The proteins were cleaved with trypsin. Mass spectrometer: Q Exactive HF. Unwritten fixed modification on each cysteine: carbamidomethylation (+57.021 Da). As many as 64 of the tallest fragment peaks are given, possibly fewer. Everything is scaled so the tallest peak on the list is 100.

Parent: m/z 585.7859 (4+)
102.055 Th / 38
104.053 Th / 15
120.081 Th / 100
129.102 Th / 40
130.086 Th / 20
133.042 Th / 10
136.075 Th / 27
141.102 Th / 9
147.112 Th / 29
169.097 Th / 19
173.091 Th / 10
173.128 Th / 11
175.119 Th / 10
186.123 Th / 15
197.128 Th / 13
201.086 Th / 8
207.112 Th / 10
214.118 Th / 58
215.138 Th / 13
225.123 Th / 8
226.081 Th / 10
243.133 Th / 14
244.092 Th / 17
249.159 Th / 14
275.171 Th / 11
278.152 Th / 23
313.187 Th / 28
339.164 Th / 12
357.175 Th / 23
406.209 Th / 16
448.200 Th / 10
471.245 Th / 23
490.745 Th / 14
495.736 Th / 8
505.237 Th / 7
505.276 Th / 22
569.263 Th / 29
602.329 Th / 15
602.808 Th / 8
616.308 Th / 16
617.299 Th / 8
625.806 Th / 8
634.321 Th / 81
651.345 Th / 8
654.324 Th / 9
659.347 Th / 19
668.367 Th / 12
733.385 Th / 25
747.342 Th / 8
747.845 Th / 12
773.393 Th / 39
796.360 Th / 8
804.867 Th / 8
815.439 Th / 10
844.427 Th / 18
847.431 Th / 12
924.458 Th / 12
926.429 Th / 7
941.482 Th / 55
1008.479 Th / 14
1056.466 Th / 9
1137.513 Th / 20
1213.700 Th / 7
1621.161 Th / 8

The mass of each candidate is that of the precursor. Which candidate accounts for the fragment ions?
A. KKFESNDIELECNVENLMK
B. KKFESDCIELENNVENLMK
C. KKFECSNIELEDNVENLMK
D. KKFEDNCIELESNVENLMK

KKFESDCIELENNVENLMK, listed as B.

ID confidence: firm, 99%
Peaks accounted for:
102.06  E immonium
104.05  M immonium
120.08  F immonium
129.10  b2 2+
130.09  y1-NH3
133.04  C(cam) immonium
147.11  y1
186.12  int NV-CO
214.12  int NV
215.14  int IE-CO
225.12  int IE-H2O
226.08  int EN-H2O
243.13  int IE
244.09  int EN
278.15  y2
339.16  int LEN-H2O
357.18  int LEN
448.20  b7 2+
495.74  b8-H2O 2+
505.28  y4
569.26  b9 2+
602.33  b5-H2O
616.31  y5-H2O
617.30  y5-NH3
625.81  b10 2+
634.32  y5
733.39  y6
747.34  b12 2+
747.85  b12 2+ M+1
847.43  y7
1008.48  b8
1137.51  b9